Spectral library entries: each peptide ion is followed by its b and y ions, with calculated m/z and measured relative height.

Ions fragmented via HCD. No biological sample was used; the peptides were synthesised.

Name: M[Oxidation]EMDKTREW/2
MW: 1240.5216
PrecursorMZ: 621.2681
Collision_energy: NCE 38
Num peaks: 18
205.10 7 y1
277.09 36 b2
334.14 2 y2
360.20 9 y5++
408.13 12 b3
417.71 9 y6++
454.70 3 b7++
483.23 23 y7++
490.24 21 y3
519.22 2 b8++
523.15 3 b4
547.75 10 y8++
591.29 72 y4
719.38 89 y5
834.41 100 y6
908.40 3 b7
965.45 93 y7
1094.49 22 y8

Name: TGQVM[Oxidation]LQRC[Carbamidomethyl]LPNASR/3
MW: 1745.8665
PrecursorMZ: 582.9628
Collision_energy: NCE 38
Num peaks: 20
159.08 33 b2
175.12 44 y1
262.15 6 y2
272.65 7 y5++
287.14 25 b3
329.19 3 y6++
333.19 7 y3
386.20 3 b4
447.23 10 y4
487.25 12 y8++
544.28 100 y5
551.28 25 y9++
607.82 46 y10++
657.37 9 y6
681.34 27 y11++
730.88 20 y12++
743.37 3 b13++
794.91 5 y13++
817.40 17 y7
823.42 9 y14++

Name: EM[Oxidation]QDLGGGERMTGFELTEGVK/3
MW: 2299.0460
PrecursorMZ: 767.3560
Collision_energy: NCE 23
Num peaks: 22
147.11 4 y1
277.09 8 b2
303.20 1 y3
461.75 1 y8++
490.26 1 y9++
520.17 1 b4
533.29 3 y5
540.78 1 y10++
633.25 3 b5
646.38 5 y6
684.35 6 y12++
748.87 1 y13++
775.42 6 y7
777.39 8 y14++
805.90 19 y15++
834.41 100 y16++
890.95 19 y17++
922.49 3 y8
948.46 21 y18++
979.51 10 y9
1012.49 27 y19++
1080.56 3 y10

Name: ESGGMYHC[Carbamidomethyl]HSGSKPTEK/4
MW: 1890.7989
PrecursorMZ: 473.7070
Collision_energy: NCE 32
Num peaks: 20
147.11 31 y1
217.08 6 b2
237.63 29 y4++
276.16 11 y2
377.20 12 y3
417.22 33 y8++
423.20 31 y11+++
474.26 78 y4
477.55 58 y12+++
485.75 9 y9++
521.23 33 y13+++
540.24 70 y14+++
559.25 100 y15+++
565.77 34 y10++
582.57 14 b16+++
588.26 54 y16+++
634.30 53 y11++
715.83 41 y12++
746.40 22 y7
833.44 30 y8

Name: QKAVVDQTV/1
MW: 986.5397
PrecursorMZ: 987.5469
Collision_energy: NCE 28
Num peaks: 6
328.20 48 b3
427.27 82 b4
526.33 59 b5
641.36 92 b6
769.42 65 b7
870.47 100 b8

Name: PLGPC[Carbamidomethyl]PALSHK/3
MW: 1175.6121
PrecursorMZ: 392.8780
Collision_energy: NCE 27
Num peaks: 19
147.11 8 y1
211.14 13 b2
242.65 3 y4++
268.17 19 b3
284.17 22 y2
326.69 36 y6++
365.22 11 b4
371.20 33 y3
406.71 4 y7++
455.23 13 y8++
483.74 17 y9++
484.29 52 y4
525.25 76 b5
540.29 6 y10++
555.32 35 y5
652.38 100 y6
693.34 8 b7
812.41 6 y7
909.46 1 y8

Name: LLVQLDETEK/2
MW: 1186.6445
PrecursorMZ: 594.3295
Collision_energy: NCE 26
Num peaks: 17
147.11 4 y1
227.18 73 b2
276.16 2 y2
326.24 13 b3
377.20 5 y3
431.71 6 y7++
454.30 6 b4
481.25 35 y8++
506.25 5 y4
537.79 5 y9++
567.39 3 b5
621.27 19 y5
682.41 1 b6
734.36 41 y6
862.42 59 y7
961.48 100 y8
1074.57 10 y9